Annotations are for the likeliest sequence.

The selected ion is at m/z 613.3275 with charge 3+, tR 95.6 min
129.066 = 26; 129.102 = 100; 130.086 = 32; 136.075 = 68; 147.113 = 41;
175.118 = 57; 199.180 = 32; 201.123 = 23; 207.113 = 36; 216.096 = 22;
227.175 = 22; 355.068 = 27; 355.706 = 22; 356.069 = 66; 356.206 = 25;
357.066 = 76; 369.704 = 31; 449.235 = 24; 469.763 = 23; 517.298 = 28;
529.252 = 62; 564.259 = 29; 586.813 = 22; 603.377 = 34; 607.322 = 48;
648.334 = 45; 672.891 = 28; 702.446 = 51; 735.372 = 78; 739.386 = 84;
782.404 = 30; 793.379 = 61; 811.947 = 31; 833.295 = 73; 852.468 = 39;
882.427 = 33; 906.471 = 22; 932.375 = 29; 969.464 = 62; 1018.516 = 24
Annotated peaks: [(147.113, "y1 +K"), (517.298, "y4 +IQE"), (648.334, "y5 +M"), (735.372, "y6 +S"), (882.427, "y7 +F"), (969.464, "y8 +S"), (129.102, "y1-H2O"), (130.086, "y1-NH3"), (529.252, "b4-NH3"), (739.386, "b6-NH3"), (369.704, "b6-H2O^2"), (852.468, "b7-NH3"), (469.763, "b8-H2O^2"), (586.813, "b10-H2O^2"), (607.322, "prec-H2O^3")]
Candidate: QFNRPIISFSMIQEK, fairly high
Mods: none | Molecular formula: C83H132N22O23S | Intensity explained: 44% | Bond coverage: 6 of 14 | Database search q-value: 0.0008 | From protein: Acyl-CoA dehydrogenase (BATR1942_02810, A0ABM5LUK9) | Position in protein: 290-304 | Protein's organism: Bacillus atrophaeus | Precursor neutral mass: 1836.961 Da | Order not shown by the fragments: Q1-I7, I12-E14

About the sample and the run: Sample: Bacillus atrophaeus ATCC 9372. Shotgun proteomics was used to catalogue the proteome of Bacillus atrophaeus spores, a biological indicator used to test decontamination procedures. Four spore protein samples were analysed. The sample was digested using trypsin. Mass spectrometer used: Q Exactive HF.